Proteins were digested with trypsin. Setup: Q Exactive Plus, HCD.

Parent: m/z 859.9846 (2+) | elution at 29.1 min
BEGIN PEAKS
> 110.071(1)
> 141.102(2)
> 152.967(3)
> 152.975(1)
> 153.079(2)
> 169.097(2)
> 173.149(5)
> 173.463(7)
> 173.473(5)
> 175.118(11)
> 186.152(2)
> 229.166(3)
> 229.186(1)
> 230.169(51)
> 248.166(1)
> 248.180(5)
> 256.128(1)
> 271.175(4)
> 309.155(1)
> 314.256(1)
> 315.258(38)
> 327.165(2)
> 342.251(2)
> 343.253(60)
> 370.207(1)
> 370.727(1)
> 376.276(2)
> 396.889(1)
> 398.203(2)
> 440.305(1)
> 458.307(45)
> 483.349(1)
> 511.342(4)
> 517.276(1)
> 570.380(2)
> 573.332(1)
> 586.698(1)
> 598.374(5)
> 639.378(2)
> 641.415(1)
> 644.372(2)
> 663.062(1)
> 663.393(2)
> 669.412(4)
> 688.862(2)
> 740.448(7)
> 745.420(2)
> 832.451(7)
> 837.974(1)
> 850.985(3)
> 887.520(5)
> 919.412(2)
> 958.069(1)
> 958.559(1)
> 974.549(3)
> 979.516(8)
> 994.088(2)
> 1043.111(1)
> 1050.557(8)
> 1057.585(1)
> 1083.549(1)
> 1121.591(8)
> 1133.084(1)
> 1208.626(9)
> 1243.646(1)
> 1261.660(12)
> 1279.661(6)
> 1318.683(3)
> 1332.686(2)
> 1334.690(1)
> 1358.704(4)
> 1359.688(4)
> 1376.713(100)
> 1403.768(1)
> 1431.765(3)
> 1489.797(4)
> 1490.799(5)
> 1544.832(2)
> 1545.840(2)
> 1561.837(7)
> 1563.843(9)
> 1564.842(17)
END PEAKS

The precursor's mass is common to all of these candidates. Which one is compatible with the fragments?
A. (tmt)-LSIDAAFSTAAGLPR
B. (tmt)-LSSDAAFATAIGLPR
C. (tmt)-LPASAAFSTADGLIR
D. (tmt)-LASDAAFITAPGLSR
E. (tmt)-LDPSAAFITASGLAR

C fits best. How many b and y ions match? 6 for A, 6 for B, 24 for C, 5 for D and 5 for E.

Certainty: 0.99
Peak annotations: y14 = 1376.71, b1 = 343.25, whole tag = 230.17, y4 = 458.31, a1 = 315.26, b11 = 1261.66, y1 = 175.12, y12 = 1208.63, y10 = 1050.56, y11 = 1121.59, y9 = 979.52, b6 = 740.45, y8 = 832.45, y13 = 1279.66, b4 = 598.37, b7 = 887.52, b5 = 669.41, y14-H2O = 1358.70, b3 = 511.34, y2-NH3 = 271.18, y14-NH3 = 1359.69, b13 = 1431.77, b12 = 1318.68, parent-H2O^2+ = 850.99, b8 = 974.55, internal PASAA = 398.20, y7 = 745.42, y14^2+ = 688.86, internal PASA = 327.17, internal PA = 169.10, a4 = 570.38, y6 = 644.37, internal PA-CO = 141.10, a3 = 483.35, internal PAS = 256.13, b2 = 440.31, y5 = 573.33, a5 = 641.42, b9-H2O = 1057.59, a13 = 1403.77, b11-H2O = 1243.65